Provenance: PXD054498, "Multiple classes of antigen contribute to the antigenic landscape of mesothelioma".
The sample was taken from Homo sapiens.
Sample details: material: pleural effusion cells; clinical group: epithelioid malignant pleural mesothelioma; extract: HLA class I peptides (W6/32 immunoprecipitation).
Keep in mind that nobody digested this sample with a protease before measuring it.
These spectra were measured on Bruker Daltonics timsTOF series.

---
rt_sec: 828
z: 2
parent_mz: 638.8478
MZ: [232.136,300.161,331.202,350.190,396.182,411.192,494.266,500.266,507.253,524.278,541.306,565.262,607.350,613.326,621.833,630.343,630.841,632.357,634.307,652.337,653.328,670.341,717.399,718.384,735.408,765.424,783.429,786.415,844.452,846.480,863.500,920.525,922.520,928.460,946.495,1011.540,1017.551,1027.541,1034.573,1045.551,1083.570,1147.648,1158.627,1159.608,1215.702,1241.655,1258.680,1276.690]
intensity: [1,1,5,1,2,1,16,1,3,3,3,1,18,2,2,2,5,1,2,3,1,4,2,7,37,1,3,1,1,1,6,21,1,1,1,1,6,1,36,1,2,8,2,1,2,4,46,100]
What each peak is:
232.14 y2
331.20 y3
494.27 y4
607.35 y5
735.41 y6
863.50 y7
920.53 y8
1034.57 y9
1147.65 y10
670.34 b6
783.43 b7
946.50 b8
1045.55 b9
718.38 y6-NH3
846.48 y7-NH3
1017.55 y9-NH3
396.18 b4-H2O
524.28 b5-H2O
652.34 b6-H2O
653.33 b6-NH3
765.42 b7-H2O
928.46 b8-H2O
1027.54 b9-H2O
630.34 parent-NH3++
1276.69 parent
300.16 internal-NGK
Peptide call: ELNGKQIYVGR (99%)
Modifications: none
Calculated monoisotopic mass: 1275.6935 Da
Precursor mass error: -9.8 ppm
Bonds covered: 9 of 10
Residues the ladder does not order: G10-R11